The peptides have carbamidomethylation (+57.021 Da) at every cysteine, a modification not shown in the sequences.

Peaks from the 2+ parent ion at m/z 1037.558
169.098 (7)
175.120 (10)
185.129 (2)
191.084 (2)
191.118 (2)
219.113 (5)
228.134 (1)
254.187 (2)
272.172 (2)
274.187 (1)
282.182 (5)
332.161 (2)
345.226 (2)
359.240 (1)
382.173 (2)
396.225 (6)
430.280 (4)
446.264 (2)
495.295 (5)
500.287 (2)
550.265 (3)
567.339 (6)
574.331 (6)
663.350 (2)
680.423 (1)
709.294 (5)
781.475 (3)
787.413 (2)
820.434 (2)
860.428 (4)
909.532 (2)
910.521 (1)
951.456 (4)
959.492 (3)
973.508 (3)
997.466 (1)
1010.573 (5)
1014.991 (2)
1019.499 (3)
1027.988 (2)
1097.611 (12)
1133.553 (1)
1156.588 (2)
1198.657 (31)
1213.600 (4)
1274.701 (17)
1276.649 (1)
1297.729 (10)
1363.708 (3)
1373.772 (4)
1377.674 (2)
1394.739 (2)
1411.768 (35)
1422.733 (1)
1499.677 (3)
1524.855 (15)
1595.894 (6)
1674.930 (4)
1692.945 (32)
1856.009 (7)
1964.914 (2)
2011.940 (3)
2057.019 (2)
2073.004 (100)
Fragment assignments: 169.10: internal-PA, 175.12: y1+, 185.13: internal-AI, 191.12: a2+, 219.11: b2+, 228.13: internal-IN, 282.18: internal-PAI, 332.16: internal-AYP, 359.24: y3+, 382.17: b3+, 396.23: internal-PAIN, 430.28: y4+, 495.30: internal-PAINV, 550.27: b5+, 567.34: y5+, 663.35: b6+, 680.42: y6+, 781.48: y7+, 909.53: y8+, 1010.57: y9+, 1097.61: y10+, 1198.66: y11+, 1297.73: y12+, 1377.67: b13-NH3+, 1394.74: y13-NH3+, 1411.77: y13+, 1524.86: y14+, 1595.89: y15+, 1674.93: y16-H2O+, 1692.95: y16+, 1856.01: y17+
Possible peptides:
#1 FAYPAINVTSTQTLHAALR (prob. 99%)
PTMs: none
Bond coverage: 16 of 18
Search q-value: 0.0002
Order not fixed by the main ion series: F1-A2, A17-L18

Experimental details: Biological source: Streptomyces rimosus subsp. rimosus. Experimental condition: material: cells. Proteolytic enzyme: trypsin. Spectra from Q Exactive HF. The peak lists were processed by MaxQuant, which moves fragments of known charge to their 1+ m/z.